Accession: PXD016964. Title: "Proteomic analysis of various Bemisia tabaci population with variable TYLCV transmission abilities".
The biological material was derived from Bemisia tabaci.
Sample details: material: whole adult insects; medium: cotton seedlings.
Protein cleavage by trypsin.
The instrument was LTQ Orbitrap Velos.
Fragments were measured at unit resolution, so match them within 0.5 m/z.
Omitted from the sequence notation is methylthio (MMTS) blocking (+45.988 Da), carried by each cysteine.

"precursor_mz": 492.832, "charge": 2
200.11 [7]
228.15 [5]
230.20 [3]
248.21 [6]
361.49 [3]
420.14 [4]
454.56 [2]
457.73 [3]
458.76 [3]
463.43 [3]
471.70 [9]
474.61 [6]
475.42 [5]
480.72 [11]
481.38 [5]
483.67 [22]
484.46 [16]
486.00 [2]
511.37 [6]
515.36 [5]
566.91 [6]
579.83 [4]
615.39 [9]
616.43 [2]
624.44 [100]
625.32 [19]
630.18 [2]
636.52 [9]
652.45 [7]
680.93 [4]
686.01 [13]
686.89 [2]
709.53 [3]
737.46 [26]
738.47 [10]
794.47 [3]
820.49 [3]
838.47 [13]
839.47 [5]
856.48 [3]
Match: RLQILLTK (confident, 99%)
Mods: none; Monoisotopic mass: 983.6492 Da; Explained intensity: 59%; Organism: Bemisia tabaci; Precursor neutral mass: 983.649 Da
Labelled peaks: 624.44: b5, 737.46: b6, 483.67: prec-H2O^2+, 625.32: b5 isotope, 838.47: b7, 738.47: b6 isotope, 248.21: y2, 511.37: b4, 839.47: b7 isotope, 709.53: a6, 230.20: y2-H2O, 820.49: b7-H2O